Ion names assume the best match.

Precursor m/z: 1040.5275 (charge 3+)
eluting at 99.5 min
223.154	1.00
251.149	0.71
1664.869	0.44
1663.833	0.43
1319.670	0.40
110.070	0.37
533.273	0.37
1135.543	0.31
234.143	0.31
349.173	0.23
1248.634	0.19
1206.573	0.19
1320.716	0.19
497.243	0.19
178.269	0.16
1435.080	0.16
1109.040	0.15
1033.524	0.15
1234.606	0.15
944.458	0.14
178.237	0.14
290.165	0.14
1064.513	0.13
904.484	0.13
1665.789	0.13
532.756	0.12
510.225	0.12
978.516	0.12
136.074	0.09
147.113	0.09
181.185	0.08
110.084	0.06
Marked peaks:
147.113  y1 +K
234.143  y2 +S
349.173  y3 +D
1033.524  y9
1663.833  y15
251.149  b2 +HI
510.225  b5 +SGD
497.243  b11^2
1064.513  b12 +A
532.756  b12^2
1135.543  b13 +A
1248.634  b14 +I
1319.670  b15 +A
223.154  a2
110.070  imm(H)
Candidate sequences:
- HISGDGGLANAAAIAHPSFVSIEEIEAIDSK - 90%
Modified residues: none; Chemical formula: C136H215N37O47; Calculated mass: 3118.5571 Da; Cleavages seen: 12 of 30; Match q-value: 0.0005; Order not fixed by the main ion series: H1-I2, S3-D5, G6-A11, P17-I22, E23-I28

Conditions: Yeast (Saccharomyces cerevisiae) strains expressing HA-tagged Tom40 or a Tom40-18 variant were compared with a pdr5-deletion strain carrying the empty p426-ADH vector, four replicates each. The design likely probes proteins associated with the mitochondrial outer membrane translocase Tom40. Experimental condition: organism: Saccharomyces cerevisiae. Peptides were generated by digestion with trypsin. Frag. method: HCD.